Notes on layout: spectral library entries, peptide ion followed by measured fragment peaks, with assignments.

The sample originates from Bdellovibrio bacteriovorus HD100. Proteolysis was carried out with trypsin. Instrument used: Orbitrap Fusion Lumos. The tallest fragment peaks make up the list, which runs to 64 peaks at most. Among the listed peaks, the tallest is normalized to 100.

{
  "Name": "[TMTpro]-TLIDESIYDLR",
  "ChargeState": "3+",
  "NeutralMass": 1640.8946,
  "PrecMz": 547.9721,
  "x": [1511.851, 1329.866, 1155.809, 1010.481, 945.519, 895.449, 766.408, 747.456, 745.461, 730.264, 679.376, 632.430, 566.291, 519.344, 501.336, 491.352, 487.639, 451.320, 406.261, 403.231, 305.213, 302.422, 299.290, 288.202, 271.177, 249.181, 245.076, 230.491, 226.830, 226.814, 175.118],
  "ab": [9, 11, 10, 16, 26, 14, 31, 29, 16, 10, 31, 39, 47, 100, 10, 11, 9, 11, 40, 11, 10, 8, 9, 86, 11, 8, 9, 8, 68, 82, 11],
  "annotation": ["", "", "", "y8", "b6-H2O", "y7", "y6", "b4", "", "", "y5", "b3", "y4", "b2", "b2-H2O", "a2", "", "", "b1", "y3", "whole tag", "", "", "y2", "y2-NH3", "", "internal DE", "", "", "", "y1"]
}
Chance of being right: 99%

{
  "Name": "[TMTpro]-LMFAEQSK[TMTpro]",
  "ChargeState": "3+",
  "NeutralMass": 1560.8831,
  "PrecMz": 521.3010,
  "x": [1483.499, 1329.320, 1155.692, 1034.520, 896.486, 866.472, 814.454, 795.451, 777.443, 767.443, 766.451, 760.417, 739.451, 719.426, 696.405, 682.364, 668.412, 666.409, 649.384, 648.395, 631.374, 606.342, 588.333, 565.364, 549.338, 548.378, 548.332, 538.351, 476.260, 471.226, 451.359, 451.319, 450.319, 418.298, 417.034, 415.037, 390.303, 388.288, 361.026, 359.028, 346.973, 344.976, 324.703, 305.214, 301.058, 299.061, 283.049, 281.050, 269.679, 240.097, 239.095, 230.170, 226.826, 223.064, 201.087, 167.055, 120.081],
  "ab": [3, 2, 3, 2, 15, 2, 4, 5, 5, 46, 3, 7, 6, 4, 77, 5, 15, 11, 17, 6, 4, 9, 4, 4, 100, 5, 5, 71, 6, 4, 4, 56, 4, 55, 16, 5, 12, 10, 14, 8, 14, 9, 14, 17, 46, 50, 6, 11, 8, 9, 7, 9, 31, 8, 8, 15, 25],
  "annotation": ["", "", "", "", "b5", "", "", "y4", "y4-H2O", "b4", "", "", "a4", "", "b3", "", "a3", "y3", "y3-NH3", "y3-H2O", "", "", "", "", "b2", "", "", "y2", "", "", "", "y1", "", "b1", "", "", "a1", "", "", "", "", "", "y3-H2O^2+", "whole tag", "", "", "", "", "y2^2+", "", "", "", "", "", "internal AE", "", "imm F"]
}
Chance of being right: 99%